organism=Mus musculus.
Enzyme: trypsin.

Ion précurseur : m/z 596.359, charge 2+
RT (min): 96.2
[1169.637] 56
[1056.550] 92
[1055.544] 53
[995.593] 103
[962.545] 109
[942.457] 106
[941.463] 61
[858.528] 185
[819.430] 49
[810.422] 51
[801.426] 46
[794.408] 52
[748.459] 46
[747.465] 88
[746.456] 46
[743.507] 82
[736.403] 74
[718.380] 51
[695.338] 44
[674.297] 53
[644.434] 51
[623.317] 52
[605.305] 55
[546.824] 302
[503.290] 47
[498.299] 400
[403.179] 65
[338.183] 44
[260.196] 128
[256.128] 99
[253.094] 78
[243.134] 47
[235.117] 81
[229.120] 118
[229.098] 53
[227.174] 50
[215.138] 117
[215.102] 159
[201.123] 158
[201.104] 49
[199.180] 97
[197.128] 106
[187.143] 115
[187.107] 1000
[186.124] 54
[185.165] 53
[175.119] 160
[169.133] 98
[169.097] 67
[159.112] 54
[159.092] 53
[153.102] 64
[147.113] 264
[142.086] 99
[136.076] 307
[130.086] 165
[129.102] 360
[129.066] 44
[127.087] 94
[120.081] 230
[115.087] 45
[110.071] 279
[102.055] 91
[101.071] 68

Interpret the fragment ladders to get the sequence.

Given a precursor m/z of 596.359 and a charge of 2+, the neutral mass equals 1190.703 Da.

Reading from the C-terminal end, the y series starts at water plus a proton (19.018):
y1 147.113: +128.095 = K
y2 260.196: +113.083 = L/I
y? 644.434: +384.238 = unidentified residues
y? 743.507: +99.073 = V
y? 858.528: +115.021 = D
y? 995.593: +137.065 = H
Interval from the last y ion to the full peptide (MH+): 196.12 = possibly P + V

b series, N-terminal residue first, counted from a proton (1.007):
b2 197.128: +196.121 = possibly P + V
b? 605.305: +408.177 = unidentified residues
b? 718.380: +113.075 = L/I
b? 819.430: +101.050 = T
Final b -> MH+ less water: 354.27 = unidentified residues

Given the precursor mass, the b ion at 605.305 and the y ion at 644.434 break bonds that are 57.02 apart: G
Given the precursor mass, the b ion at 819.430 and the y ion at 260.196 break bonds that are 113.09 apart: L/I

That gives <gap 196.121>HDVGLTLLK; these steps do not settle the rest. L stands for leucine or isoleucine, which have the same mass.

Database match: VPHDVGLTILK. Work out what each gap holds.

VP weighs 196.121, for the gap of 196.121.
Whole peptide: calculated 1190.702 Da, measured 1190.703.

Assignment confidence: 0.99
Identified fragments:
- y9++, 498.30
- y1-H2O, 129.10
- y10++, 546.82
- imm H, 110.07
- y1, 147.11
- y8, 858.53
- y1-NH3, 130.09
- y2, 260.20
- b2, 197.13
- y9, 995.59
- a2, 169.13
- y7, 743.51
- b6, 605.31
- b7, 718.38
- y6, 644.43
- b8, 819.43
- b8-H2O, 801.43